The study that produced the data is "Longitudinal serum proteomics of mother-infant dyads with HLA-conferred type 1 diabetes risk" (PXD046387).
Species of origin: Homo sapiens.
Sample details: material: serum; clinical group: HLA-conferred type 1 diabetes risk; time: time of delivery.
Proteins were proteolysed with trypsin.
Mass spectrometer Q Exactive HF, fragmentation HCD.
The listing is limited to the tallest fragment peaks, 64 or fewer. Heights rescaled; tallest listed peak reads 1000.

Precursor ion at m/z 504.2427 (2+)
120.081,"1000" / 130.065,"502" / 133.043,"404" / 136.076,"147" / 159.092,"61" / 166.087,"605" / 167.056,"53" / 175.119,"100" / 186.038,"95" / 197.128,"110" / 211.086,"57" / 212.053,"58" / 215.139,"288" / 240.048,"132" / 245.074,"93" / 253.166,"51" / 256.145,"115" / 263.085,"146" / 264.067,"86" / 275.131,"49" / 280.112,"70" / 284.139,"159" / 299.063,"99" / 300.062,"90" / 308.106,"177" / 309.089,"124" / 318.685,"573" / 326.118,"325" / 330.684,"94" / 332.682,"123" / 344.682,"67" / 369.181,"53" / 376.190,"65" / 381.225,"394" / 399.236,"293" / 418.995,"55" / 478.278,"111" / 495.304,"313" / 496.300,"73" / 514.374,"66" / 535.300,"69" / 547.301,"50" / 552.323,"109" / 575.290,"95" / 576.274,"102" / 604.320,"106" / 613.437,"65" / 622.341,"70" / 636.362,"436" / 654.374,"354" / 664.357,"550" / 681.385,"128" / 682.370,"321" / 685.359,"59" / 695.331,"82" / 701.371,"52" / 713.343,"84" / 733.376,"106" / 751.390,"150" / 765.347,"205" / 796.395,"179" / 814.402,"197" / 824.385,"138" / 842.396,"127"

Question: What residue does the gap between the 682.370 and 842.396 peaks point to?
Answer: The residue matching the gap of 160.026 is cysteine (C) with carbamidomethylation, residue mass 160.031.

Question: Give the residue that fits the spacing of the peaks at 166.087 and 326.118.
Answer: The match is cysteine (C) with carbamidomethylation: gap 160.031, residue mass 160.031.

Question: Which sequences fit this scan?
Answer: ELRPWC[Carbamidomethyl]F
Confidence in the match: fairly high

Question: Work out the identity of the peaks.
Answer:
120.081	imm. F
133.043	imm. C(cam)
159.092	imm. W
166.087	y1
215.139	a2
256.145	internal-PW-CO
284.139	internal-PW
308.106	y2-H2O
326.118	y2
332.682	b5-H2O++
381.225	b3-H2O
399.236	b3
478.278	b4-H2O
654.374	a5
664.357	b5-H2O
682.370	b5
765.347	y5
814.402	a6
824.385	b6-H2O
842.396	b6

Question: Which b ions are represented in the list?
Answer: b3, b5 and b6.

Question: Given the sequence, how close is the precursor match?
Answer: Computed m/z 504.2420, giving +1.4 ppm error.

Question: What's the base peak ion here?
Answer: You are looking at imm. F at m/z 120.081, which corresponds to the immonium ion of phenylalanine.

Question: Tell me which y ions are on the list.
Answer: y1, y2 and y5.